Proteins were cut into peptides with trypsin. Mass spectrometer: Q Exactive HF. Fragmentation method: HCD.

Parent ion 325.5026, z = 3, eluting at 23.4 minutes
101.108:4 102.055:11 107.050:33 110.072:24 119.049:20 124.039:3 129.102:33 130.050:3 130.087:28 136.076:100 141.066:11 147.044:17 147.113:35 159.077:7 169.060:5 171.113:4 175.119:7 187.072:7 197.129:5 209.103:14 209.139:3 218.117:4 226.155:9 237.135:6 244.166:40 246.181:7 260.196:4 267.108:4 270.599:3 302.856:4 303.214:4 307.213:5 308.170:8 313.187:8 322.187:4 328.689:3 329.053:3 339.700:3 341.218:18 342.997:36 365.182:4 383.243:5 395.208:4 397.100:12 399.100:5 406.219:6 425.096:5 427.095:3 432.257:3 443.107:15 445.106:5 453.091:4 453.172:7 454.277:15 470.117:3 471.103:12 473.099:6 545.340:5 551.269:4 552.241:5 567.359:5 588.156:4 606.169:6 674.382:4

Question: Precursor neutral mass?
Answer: 973.486 Da; that is (m/z − 1.00728) times 3.

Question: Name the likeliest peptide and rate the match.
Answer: YGEHEVLK - 95%

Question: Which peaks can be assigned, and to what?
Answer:
mz,ion
147.113,y1
260.196,y2
313.187,y5++
406.219,y7++
129.102,y1-H2O
130.087,y1-NH3
453.172,internal GEHE
101.108,imm(K)
102.055,imm(E)
110.072,imm(H)
136.076,imm(Y)

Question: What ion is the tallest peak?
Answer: What appears at m/z 136.076 is imm(Y), namely the immonium ion of tyrosine.

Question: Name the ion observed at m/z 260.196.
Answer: Ion y2 is the peak at m/z 260.196: the last 2 residues (LK), charge 1+.